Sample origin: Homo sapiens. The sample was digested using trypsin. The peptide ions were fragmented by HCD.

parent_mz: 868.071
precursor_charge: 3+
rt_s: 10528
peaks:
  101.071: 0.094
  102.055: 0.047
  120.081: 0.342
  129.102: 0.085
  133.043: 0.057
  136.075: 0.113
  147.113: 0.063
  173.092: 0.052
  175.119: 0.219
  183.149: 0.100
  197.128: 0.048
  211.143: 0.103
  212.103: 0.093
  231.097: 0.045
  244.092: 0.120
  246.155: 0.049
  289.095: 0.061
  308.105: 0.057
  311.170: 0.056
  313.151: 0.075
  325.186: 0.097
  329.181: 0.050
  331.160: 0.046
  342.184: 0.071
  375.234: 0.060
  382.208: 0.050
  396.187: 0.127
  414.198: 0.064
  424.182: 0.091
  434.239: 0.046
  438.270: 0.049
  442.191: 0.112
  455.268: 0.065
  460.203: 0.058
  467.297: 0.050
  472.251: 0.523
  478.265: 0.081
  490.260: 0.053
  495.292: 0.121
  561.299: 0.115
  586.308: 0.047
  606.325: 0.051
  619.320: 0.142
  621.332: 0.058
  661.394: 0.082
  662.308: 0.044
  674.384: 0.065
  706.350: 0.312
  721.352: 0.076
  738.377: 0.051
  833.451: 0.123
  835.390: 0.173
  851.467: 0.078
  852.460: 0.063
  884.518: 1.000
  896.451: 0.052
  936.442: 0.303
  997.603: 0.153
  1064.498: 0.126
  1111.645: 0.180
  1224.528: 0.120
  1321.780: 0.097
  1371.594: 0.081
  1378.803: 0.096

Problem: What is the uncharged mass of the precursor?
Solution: 2601.191 Da, the result of (m/z minus 1.00728) times 3.

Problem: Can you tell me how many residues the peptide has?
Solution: A total of 23 residues.

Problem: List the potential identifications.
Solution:
1) GTATEPLMLMSVFC(+57.02)QTESFPAER 99%

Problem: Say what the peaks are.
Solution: 175.119 = y1; 472.251 = y4; 619.320 = y5; 706.350 = y6; 835.390 = y7; 936.442 = y8; 1064.498 = y9; 1224.528 = y10; 1371.594 = y11; 331.160 = b4; 460.203 = b5; 212.103 = b3-H2O; 313.151 = b4-H2O; 442.191 = b5-H2O; 896.451 = b9-H2O; 342.184 = internal PLM; 455.268 = internal PLML; 586.308 = internal PLMLM; 101.071 = imm. Q; 102.055 = imm. E; 120.081 = imm. F; 133.043 = imm. C(cam)

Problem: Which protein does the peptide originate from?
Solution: CTTNBP2 N-terminal-like protein (CTTNBP2NL, Q9P2B4), residues 299 to 321.